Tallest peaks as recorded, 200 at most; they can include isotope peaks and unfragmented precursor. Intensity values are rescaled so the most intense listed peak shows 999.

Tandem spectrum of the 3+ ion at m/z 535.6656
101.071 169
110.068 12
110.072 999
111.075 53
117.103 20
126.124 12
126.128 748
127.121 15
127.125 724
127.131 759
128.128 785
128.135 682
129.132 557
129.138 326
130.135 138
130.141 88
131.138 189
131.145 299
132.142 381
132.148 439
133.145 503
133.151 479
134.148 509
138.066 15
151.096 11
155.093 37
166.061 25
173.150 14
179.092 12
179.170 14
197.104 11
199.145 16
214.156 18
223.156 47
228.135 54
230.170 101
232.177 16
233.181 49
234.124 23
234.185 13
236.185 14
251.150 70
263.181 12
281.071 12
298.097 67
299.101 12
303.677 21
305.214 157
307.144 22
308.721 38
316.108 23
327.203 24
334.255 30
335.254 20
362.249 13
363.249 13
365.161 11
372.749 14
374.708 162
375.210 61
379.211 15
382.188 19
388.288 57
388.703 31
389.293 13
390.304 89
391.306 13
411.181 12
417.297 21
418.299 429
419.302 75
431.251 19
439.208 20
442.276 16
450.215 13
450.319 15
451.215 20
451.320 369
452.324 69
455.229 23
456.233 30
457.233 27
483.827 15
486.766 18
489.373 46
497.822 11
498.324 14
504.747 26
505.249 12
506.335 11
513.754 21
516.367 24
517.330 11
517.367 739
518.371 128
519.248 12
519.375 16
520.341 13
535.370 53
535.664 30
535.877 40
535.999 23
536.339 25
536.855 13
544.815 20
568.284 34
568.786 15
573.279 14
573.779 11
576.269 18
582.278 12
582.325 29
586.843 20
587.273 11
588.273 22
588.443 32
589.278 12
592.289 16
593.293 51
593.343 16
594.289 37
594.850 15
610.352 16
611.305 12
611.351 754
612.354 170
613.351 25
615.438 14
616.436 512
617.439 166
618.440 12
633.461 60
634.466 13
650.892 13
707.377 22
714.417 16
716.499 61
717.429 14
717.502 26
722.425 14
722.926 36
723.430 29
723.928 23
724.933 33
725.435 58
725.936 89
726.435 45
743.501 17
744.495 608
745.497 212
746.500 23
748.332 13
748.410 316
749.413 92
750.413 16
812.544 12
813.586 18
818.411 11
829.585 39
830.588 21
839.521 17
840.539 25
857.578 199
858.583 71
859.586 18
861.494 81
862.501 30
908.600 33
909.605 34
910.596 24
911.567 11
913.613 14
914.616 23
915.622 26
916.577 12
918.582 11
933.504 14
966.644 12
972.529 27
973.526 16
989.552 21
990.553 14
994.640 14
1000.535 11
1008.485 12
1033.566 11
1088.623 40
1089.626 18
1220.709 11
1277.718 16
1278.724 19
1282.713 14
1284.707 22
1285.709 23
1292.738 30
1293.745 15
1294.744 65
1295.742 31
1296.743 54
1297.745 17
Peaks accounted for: 451.320 -> y1 +K(+304.21) | 611.351 -> y2 +C(+57.02) | 748.410 -> y3 +H | 374.708 -> y3²⁺ | 861.494 -> y4 +L | 431.251 -> y4²⁺ | 989.552 -> y5 +Q | 1088.623 -> y6 +V | 544.815 -> y6²⁺ | 418.299 -> b1 +(+304.21)-L | 517.367 -> b2 +V | 616.436 -> b3 +V | 744.495 -> b4 +Q | 857.578 -> b5 +L | 994.640 -> b6 +H | 497.822 -> b6²⁺ | 593.343 -> y2-H2O | 972.529 -> y5-NH3 | 486.766 -> y5-NH3²⁺ | 390.304 -> a1 | 489.373 -> a2 | 588.443 -> a3 | 716.499 -> a4 | 829.585 -> a5 | 966.644 -> a6 | 535.664 -> precursor³⁺ | 199.145 -> int. VV | 223.156 -> int. LH-CO | 228.135 -> int. VQ | 251.150 -> int. LH | 298.097 -> int. HC(+57.02) | 327.203 -> int. VVQ | 379.211 -> int. QLH | 411.181 -> int. LHC(+57.02) | 101.071 -> Q immonium | 110.072 -> H immonium | 305.214 -> intact tag | 126.124 -> tag reporter | 126.128 -> tag reporter | 127.121 -> tag reporter | 127.125 -> tag reporter | 127.131 -> tag reporter | 128.128 -> tag reporter | 128.135 -> tag reporter | 129.132 -> tag reporter | 129.138 -> tag reporter | 130.135 -> tag reporter | 130.141 -> tag reporter | 131.138 -> tag reporter | 131.145 -> tag reporter | 132.142 -> tag reporter | 132.148 -> tag reporter | 133.145 -> tag reporter | 133.151 -> tag reporter | 134.148 -> tag reporter | 111.075 -> H immonium+i | 299.101 -> int. HC(+57.02)+i | 375.210 -> y3²⁺+i | 391.306 -> a1+i | 419.302 -> b1+i | 452.324 -> y1+i | 498.324 -> b6²⁺+i | 518.371 -> b2+i | 519.375 -> b2+2i | 535.999 -> precursor³⁺+i | 536.339 -> precursor³⁺+2i | 612.354 -> y2+i | 617.439 -> b3+i | 618.440 -> b3+2i | 717.502 -> a4+i | 745.497 -> b4+i | 746.500 -> b4+2i | 749.413 -> y3+i | 750.413 -> y3+2i | 830.588 -> a5+i | 858.583 -> b5+i | 859.586 -> b5+2i | 862.501 -> y4+i | 973.526 -> y5-NH3+i | 990.553 -> y5+i | 1089.626 -> y6+i
Best candidate: (+304.21)-LVVQLHC(+57.02)K(+304.21)
Chance of being right: 99%
Modifications: a TMTpro tag on the N-terminus, carbamidomethylation on C7 and a TMTpro tag on K8 | Molecular formula: C60[13C]14H127N15[15N]4O17S | Precursor error: +1.3 ppm | Explained intensity: 85% | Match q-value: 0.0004 | Protein match: Cell cycle checkpoint control protein RAD9A (RAD9A, Q99638) | Protein positions: 108-115 | Species: Homo sapiens | Observed mass: 1603.975 Da

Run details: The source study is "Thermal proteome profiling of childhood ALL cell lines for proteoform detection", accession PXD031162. In terms of species, the sample is from Homo sapiens. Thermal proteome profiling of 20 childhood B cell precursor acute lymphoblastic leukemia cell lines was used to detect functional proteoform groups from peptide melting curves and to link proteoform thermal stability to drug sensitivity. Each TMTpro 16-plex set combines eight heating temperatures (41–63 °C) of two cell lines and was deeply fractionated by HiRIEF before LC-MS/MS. Sample conditions: material: cells; health: childhood B cell precursor acute lymphoblastic leukemia; extract: soluble protein after heat treatment; fraction: 56. Peptides were produced with trypsin as the protease. MS instrument: Q Exactive HF | fragmentation: HCD.